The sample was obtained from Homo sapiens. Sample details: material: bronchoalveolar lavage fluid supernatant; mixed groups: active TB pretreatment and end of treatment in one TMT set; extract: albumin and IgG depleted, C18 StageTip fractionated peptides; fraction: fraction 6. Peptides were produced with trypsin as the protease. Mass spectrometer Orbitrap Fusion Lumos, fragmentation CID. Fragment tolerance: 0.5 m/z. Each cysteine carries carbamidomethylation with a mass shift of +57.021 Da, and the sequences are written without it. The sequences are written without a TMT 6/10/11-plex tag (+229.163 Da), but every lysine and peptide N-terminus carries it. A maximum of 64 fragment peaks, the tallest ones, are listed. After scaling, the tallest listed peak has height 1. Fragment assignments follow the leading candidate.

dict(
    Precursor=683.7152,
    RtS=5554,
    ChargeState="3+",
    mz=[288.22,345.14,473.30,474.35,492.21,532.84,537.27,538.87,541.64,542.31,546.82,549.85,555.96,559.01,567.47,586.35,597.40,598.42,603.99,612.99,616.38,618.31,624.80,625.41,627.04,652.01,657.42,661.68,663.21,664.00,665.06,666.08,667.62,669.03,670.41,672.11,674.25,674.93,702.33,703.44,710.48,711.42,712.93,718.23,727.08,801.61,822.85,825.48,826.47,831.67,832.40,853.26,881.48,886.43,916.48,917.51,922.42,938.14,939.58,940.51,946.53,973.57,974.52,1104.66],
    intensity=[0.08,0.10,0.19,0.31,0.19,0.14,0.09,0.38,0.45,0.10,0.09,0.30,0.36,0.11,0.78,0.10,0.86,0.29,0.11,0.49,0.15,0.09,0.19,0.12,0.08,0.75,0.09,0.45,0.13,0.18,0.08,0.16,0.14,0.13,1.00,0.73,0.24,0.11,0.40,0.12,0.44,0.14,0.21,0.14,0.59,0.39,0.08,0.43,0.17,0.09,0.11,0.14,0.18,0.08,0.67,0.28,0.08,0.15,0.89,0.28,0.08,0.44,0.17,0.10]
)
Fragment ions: 288.22 y2 +LR | 597.40 y5 +PLV | 710.48 y6 +L | 825.48 y7 +D | 939.58 y8 +N | 538.87 y9^2 +H | 567.47 y10^2 +G | 624.80 y11^2 +D | 853.26 y15^2 | 345.14 b1 +D | 492.21 b2 +F | 702.33 b4 +PL | 801.61 b5 +V | 916.48 b6 +D | 973.57 b7 +G | 555.96 b8^2 +H | 612.99 b9^2 +N | 670.41 b10^2 +D | 727.08 b11^2 +L | 832.40 b13^2 +PL | 881.48 b14^2 +V | 938.14 b15^2 +L | 546.82 b8-H2O^2 | 603.99 b9-H2O^2 | 822.85 b13-H2O^2 | 598.42 y5 isotope | 703.44 b4 isotope | 711.42 y6 isotope | 826.47 y7 isotope | 917.51 b6 isotope | 940.51 y8 isotope | 974.52 b7 isotope
Candidate peptides:
#1 DFPLVDGHNDLPLVLR - 99%
Modifications: only the fixed ones
Molecular formula: C91[13C]4H150N23[15N]O26
Calculated monoisotopic mass: 2048.1258 Da
Precursor error: -1.0 ppm
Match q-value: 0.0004
Protein: Dipeptidase 2 (DPEP2, Q9H4A9)
Taxon: Homo sapiens
Measured neutral mass: 2048.124 Da